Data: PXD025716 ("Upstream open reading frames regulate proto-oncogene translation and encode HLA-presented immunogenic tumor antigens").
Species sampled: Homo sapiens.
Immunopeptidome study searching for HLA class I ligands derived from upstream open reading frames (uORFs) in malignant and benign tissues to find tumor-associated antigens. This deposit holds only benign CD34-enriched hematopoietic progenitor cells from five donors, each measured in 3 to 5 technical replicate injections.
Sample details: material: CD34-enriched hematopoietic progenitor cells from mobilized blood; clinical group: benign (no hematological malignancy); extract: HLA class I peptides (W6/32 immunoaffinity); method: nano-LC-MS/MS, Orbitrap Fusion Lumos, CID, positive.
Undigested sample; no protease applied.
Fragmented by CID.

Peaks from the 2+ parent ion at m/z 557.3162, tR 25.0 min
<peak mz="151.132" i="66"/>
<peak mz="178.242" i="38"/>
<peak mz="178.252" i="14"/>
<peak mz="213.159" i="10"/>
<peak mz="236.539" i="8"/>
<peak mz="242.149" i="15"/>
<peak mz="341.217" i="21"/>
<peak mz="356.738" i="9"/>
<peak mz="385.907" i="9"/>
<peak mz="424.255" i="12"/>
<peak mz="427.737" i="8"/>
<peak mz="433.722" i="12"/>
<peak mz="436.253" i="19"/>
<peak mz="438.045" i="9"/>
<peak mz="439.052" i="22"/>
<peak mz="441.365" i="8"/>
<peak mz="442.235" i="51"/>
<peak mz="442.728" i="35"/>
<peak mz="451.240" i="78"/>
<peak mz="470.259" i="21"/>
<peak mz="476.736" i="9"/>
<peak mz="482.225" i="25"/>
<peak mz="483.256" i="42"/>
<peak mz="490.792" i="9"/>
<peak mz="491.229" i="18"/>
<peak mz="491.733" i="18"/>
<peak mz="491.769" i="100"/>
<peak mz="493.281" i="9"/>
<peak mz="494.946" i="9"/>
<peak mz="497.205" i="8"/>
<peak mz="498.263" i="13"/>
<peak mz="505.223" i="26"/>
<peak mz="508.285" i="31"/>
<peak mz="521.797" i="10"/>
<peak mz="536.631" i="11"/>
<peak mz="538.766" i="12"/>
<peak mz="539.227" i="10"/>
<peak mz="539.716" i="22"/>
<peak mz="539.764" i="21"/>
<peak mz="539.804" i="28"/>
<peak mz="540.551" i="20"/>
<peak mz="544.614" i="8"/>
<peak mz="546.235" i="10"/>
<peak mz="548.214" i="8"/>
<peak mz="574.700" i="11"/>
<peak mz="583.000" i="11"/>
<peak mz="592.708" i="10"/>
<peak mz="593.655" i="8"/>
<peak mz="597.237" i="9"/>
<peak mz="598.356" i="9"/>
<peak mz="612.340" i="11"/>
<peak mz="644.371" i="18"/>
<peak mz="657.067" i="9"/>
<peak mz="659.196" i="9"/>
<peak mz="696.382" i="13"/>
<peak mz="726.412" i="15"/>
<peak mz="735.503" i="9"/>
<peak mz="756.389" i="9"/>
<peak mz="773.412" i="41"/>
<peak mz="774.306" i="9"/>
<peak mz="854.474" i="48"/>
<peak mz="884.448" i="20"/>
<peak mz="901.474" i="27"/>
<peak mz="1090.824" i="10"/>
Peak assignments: 644.37 is y5 | 773.41 is y6 +E | 901.47 is y7 +Q | 451.24 is y7++ | 213.16 is b2 +VL | 341.22 is b3 +Q | 470.26 is b4 +E | 598.36 is b5 +K | 726.41 is b6 +Q | 854.47 is b7 +Q | 427.74 is b7++ | 491.77 is b8++ +Q | 242.15 is y2-H2O | 498.26 is y4-H2O | 756.39 is y6-NH3 | 884.45 is y7-NH3 | 442.24 is y7-H2O++ | 442.73 is y7-NH3++ | 483.26 is b8-NH3++
Possible sequences:
1. VLQEKQQQL - 99%
PTMs: none
Chemical formula: C48H84N14O16
Precursor error: -1.0 ppm
Backbone bonds with an ion: 7 of 8
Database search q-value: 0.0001
Species: Homo sapiens